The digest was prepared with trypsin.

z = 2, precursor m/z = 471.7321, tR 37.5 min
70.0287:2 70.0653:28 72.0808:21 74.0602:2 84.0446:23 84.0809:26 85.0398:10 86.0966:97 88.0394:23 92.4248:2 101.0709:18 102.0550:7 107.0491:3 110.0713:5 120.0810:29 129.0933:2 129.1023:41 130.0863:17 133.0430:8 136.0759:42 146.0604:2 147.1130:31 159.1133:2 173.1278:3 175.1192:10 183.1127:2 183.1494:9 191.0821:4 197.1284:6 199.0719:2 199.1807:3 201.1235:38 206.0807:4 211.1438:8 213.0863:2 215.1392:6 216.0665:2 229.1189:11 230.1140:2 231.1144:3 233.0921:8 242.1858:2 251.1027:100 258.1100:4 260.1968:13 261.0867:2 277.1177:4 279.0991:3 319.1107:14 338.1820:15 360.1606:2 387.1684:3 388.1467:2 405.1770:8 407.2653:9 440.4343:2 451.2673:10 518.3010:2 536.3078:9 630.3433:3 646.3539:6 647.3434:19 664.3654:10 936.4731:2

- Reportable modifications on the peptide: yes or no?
  No, nothing to report.

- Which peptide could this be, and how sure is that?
  DYQEFLK 0.98

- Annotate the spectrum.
  a2 251.1027
immonium L/I 86.0966
immonium Y 136.0759
y1-H2O 129.1023
y1 147.1130
immonium F 120.0810
immonium K-NH3 84.0809
a1 88.0394
immonium E-H2O 84.0446
y5-NH3 647.3434
immonium Q 101.0709
y1-NH3 130.0863
y2 260.1968
y5 664.3654
y3 407.2653
y4 536.3078
int QEF 405.1770
immonium E 102.0550
y5-H2O 646.3539
int EF 277.1177
int QE 258.1100
int QEF-H2O 387.1684
b2 279.0991
b2-H2O 261.0867
y2-H2O 242.1858
int QE-CO 230.1140
y4-H2O 518.3010

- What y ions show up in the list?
  y1, y2, y3, y4 and y5.

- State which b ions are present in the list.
  b2.

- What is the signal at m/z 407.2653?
  The ion y3 accounts for m/z 407.2653: the last 3 residues (FLK), charge 1+.

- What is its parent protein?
  Sodium:calcium antiporter (BB468_04475, A0AB36S3F7, Helicobacter pylori), residues 121 to 127 (shared; other genes: 19).